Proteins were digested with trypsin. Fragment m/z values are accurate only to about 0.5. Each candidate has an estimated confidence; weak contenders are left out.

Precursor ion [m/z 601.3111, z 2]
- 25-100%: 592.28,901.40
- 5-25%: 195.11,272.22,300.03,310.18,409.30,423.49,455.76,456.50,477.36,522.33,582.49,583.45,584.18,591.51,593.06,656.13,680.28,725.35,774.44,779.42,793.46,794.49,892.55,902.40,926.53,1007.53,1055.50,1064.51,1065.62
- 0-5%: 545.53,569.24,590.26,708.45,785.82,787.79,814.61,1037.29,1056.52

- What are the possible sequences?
  HGDVLSGIFEK
Estimated probability: 90%

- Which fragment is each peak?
  195.11: b2 | 310.18: b3 | 409.30: b4 | 522.33: b5 | 592.28: p-H2O++ | 680.28: y6 | 779.42: b8 | 793.46: y7 | 892.55: y8 | 926.53: b9 | 1007.53: y9 | 1055.50: b10 | 1056.52: b10 isotope | 1064.51: y10 | 1065.62: y10 isotope

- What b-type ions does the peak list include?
  b2, b3, b4, b5, b8, b9 and b10.

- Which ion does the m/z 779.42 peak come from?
  The peak at m/z 779.42 is the ion b8, which here means the first 8 residues (HGDVLSGI), charge 1+.